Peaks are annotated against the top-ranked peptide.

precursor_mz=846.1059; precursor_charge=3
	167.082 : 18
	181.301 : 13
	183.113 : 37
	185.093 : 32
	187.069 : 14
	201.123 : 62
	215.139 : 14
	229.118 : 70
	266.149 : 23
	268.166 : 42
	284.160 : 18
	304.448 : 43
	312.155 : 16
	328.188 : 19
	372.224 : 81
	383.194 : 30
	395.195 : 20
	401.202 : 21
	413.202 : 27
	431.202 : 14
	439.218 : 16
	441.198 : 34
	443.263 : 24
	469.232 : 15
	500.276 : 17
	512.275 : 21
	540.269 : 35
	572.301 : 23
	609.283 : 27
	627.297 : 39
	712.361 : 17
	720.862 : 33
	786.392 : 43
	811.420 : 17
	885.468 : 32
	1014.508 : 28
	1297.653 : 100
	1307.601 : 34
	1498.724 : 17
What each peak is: 372.224 [y4]; 443.263 [y5]; 572.301 [y6]; 786.392 [y8]; 885.468 [y9]; 1014.508 [y10]; 1297.653 [y13]; 229.118 [b2]; 328.188 [b3]; 500.276 [b5]; 712.361 [b7]; 811.420 [b8]; 201.123 [a2]; 167.082 [internal PS-H2O]; 185.093 [internal PS]; 266.149 [internal PSV-H2O]; 284.160 [internal PSV]; 312.155 [internal PDV]; 383.194 [internal APDV]; 401.202 [internal EVTA]; 413.202 [internal PSVE]; 441.198 [internal PDVE]; 512.275 [internal PSVEV]; 540.269 [internal PDVEV]; 627.297 [internal PDVEVS]
Leading candidate: VEVTAPDVEVSLPSVEVDVEAPGAK, 0.99
Mods: none; Error: +0.1 ppm; Share of listed intensity explained: 71%; Cleavages seen: 12 of 24; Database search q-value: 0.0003; Protein: Protein AHNAK2 (AHNAK2, Q8IVF2); Species: Homo sapiens; Order not shown by the fragments: V1-E2, T4-A5, P6-D7, E9-L12, P13-V15, D18-V19, P22-K25

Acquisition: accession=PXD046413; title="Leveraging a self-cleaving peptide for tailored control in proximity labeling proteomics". Sample species: Homo sapiens. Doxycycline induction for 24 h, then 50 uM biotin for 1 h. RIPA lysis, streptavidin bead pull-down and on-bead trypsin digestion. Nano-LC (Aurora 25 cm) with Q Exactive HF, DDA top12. Experimental condition: material: cells; extract: streptavidin pull-down of biotinylated proteins. Protease: trypsin. Analysis was carried out on Q Exactive HF. Charge deconvolution was applied to those fragments whose charge was readable.